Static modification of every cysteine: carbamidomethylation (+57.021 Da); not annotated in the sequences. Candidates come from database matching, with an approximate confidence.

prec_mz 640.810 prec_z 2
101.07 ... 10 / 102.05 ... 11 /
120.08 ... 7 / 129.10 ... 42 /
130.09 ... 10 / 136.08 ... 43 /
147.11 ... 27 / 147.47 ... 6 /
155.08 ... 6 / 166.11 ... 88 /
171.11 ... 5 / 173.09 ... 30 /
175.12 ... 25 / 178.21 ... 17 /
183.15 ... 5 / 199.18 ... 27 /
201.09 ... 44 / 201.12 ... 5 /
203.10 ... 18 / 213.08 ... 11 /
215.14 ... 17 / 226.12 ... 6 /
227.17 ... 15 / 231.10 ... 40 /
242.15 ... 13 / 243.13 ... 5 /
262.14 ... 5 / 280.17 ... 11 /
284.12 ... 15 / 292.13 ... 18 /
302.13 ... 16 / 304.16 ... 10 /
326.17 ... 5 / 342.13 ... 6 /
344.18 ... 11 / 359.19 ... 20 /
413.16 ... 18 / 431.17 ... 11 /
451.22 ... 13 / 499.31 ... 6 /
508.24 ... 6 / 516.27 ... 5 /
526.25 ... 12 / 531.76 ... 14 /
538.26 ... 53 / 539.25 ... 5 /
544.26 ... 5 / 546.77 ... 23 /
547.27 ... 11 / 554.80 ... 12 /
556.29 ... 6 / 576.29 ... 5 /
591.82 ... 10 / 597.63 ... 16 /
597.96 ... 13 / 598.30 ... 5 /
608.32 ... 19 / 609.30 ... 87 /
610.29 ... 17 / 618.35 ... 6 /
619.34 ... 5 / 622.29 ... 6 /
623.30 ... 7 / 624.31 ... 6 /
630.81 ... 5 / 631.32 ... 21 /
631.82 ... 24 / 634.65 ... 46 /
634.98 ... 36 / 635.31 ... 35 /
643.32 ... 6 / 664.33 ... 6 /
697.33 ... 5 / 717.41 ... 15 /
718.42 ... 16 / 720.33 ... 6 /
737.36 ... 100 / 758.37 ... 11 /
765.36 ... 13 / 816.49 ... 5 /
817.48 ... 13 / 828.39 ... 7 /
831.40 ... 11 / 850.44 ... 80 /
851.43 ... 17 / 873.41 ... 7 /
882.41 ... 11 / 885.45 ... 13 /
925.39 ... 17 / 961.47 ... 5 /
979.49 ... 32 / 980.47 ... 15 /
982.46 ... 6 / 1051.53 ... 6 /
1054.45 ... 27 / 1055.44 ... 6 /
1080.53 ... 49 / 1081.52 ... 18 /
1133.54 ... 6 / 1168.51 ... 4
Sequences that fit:
1. AETELQASFRE: confident
Modifications: none
Formula: C54H85N15O21
Monoisotopic mass: 1279.6044 Da
Share of listed intensity explained: 42%
Precursor neutral mass: 1279.605 Da
Termini: one end was not made by the enzyme
Residues whose order the peaks leave open: A1-E2
Labelled peaks: 101.07 [immonium Q] | 102.05 [immonium E] | 120.08 [immonium F] | 173.09 [a2+] | 201.09 [b2+] | 284.12 [b3-H2O+] | 302.13 [b3+] | 304.16 [y2+] | 326.17 [internal TEL-H2O] | 344.18 [internal TEL] | 413.16 [b4-H2O+] | 431.17 [b4+] | 451.22 [y3+] | 516.27 [a5+] | 526.25 [b5-H2O+] | 531.76 [y9-H2O++] | 538.26 [y4+] | 544.26 [b5+] | 609.30 [y5+] | 610.29 [y5+ isotope] | 631.82 [p-H2O++] | 720.33 [y6-NH3+] | 737.36 [y6+] | 850.44 [y7+] | 851.43 [y7+ isotope] | 961.47 [y8-H2O+] | 979.49 [y8+] | 1080.53 [y9+] | 1081.52 [y9+ isotope] | 1133.54 [b10+]

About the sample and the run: Sample details: run type: standard; material: synthetic tryptic peptide pool. These are HCD spectra acquired on Orbitrap Fusion ETD. These are synthetic peptides, not a digest.